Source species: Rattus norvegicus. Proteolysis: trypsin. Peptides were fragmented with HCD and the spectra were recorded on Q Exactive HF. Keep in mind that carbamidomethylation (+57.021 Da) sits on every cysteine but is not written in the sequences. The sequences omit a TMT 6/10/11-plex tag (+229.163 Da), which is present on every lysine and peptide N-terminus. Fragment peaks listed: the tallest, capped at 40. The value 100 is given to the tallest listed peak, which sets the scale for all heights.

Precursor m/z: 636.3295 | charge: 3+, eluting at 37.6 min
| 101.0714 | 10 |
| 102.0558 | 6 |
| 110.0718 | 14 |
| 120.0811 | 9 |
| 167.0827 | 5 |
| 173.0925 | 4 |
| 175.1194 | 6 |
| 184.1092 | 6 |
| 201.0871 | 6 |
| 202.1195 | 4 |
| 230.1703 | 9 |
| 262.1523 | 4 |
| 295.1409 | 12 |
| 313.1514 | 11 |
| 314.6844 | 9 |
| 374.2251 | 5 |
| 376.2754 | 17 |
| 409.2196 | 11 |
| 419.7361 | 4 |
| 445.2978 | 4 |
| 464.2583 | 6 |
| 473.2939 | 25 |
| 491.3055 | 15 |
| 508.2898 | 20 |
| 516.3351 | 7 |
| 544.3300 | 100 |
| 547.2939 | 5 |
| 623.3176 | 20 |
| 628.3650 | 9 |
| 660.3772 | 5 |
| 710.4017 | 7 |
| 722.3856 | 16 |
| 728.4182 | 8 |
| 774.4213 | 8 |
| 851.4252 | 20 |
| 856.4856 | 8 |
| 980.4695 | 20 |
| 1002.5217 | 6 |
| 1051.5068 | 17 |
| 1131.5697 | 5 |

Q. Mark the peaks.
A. y1 +R (175.1194); y2 +S (262.1523); y3 +F (409.2196); y4 +V (508.2898); y5 +D (623.3176); y6 +V (722.3856); y7 +E (851.4252); y8 +E (980.4695); y9 +A (1051.5068); b2 +GS (374.2251); b3 +V (473.2939); b4 +A (544.3300); b6 +PS (728.4182); b7 +Q (856.4856); b6-H2O (710.4017); a3 (445.2978); a4 (516.3351); int AE-CO (173.0925); int AE (201.0871); int PSQ-H2O (295.1409); int PSQ (313.1514); imm(Q) (101.0714); imm(E) (102.0558); imm(F) (120.0811); tag ion (230.1703)

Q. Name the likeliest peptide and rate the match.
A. GSVAPSQAEEVDVFSR
How sure: 0.99
Close rivals: none